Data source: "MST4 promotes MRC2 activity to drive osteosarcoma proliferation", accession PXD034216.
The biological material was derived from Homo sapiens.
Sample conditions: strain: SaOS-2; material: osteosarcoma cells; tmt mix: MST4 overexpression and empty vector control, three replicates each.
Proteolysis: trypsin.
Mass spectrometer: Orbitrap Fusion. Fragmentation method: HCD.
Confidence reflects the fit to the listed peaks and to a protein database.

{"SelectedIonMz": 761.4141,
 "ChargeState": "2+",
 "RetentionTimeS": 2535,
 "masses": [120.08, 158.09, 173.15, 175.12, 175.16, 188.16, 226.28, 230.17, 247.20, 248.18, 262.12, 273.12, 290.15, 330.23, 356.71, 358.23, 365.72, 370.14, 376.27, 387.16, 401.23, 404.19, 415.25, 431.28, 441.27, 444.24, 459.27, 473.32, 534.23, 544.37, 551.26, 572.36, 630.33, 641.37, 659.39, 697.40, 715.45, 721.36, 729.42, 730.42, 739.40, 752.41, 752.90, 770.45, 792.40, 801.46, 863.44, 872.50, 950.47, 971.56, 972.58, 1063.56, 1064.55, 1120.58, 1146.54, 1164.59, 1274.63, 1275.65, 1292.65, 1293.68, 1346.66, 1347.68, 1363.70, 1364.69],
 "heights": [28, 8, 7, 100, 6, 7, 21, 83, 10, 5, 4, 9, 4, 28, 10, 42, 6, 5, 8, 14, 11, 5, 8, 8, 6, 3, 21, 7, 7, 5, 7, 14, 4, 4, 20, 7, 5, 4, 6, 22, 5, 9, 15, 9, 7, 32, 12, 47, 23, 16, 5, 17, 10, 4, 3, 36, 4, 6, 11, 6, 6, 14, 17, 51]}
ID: (+229.16)-QTLSAAAVFNDR (0.99)
PTMs: a TMT 6/10/11-plex tag on the N-terminus
Precursor mass error: -0.9 ppm
Explained intensity: 70%
Protein: E3 ubiquitin-protein ligase RNF213 (RNF213, Q63HN8)
Protein's organism: Homo sapiens
Observed mass: 1520.814 Da
Peak annotations: 120.08 = immonium F; 158.09 = y1-NH3; 175.12 = y1; 230.17 = cleaved tag; 262.12 = internal-FN; 273.12 = y2-NH3; 290.15 = y2; 330.23 = a1; 358.23 = b1; 387.16 = y3-NH3; 404.19 = y3; 431.28 = a2; 441.27 = b2-H2O; 459.27 = b2; 534.23 = y4-NH3; 544.37 = a3; 551.26 = y4; 572.36 = b3; 641.37 = b4-H2O; 659.39 = b4; 721.36 = y6; 730.42 = b5; 752.41 = parent-H2O++; 752.90 = parent-NH3++; 792.40 = y7; 801.46 = b6; 863.44 = y8; 872.50 = b7; 950.47 = y9; 971.56 = b8; 1063.56 = y10; 1164.59 = y11